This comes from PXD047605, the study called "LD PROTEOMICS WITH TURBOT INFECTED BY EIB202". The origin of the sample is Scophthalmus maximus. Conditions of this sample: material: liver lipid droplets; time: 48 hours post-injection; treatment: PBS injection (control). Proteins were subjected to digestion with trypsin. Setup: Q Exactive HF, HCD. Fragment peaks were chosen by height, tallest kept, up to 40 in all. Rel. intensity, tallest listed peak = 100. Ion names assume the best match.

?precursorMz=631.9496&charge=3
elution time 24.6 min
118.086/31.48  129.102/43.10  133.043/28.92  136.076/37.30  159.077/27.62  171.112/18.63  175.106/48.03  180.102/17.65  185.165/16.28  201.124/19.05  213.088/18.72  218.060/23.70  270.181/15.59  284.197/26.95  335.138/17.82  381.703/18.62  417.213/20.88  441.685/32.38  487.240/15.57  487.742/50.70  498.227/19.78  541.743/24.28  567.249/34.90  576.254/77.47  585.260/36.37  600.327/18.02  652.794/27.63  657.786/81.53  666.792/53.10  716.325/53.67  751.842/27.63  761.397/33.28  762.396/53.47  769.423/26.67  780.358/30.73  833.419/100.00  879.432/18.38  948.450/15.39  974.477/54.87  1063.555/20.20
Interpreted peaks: 118.086 y1, 133.043 C(cam) immonium, 136.076 Y immonium, 171.112 int(VA), 175.106 y2, 201.124 int(LS), 218.060 int(GC[Carbamidomethyl]), 335.138 y3, 441.685 b7 2+, 498.227 b8 2+, 541.743 b9 2+, 576.254 b10-H2O 2+, 585.260 b10 2+, 657.786 b11-H2O 2+, 666.792 b11 2+, 716.325 b12 2+, 751.842 b13 2+, 780.358 b14 2+
Peptide call: RHC[Carbamidomethyl]QGQDLSSYVAGC[Carbamidomethyl]GV
Assignment confidence: 0.99
PTMs: carbamidomethylation on C3 and carbamidomethylation on C15; Chemical formula: C76H120N26O27S2; Mass error: +0.6 ppm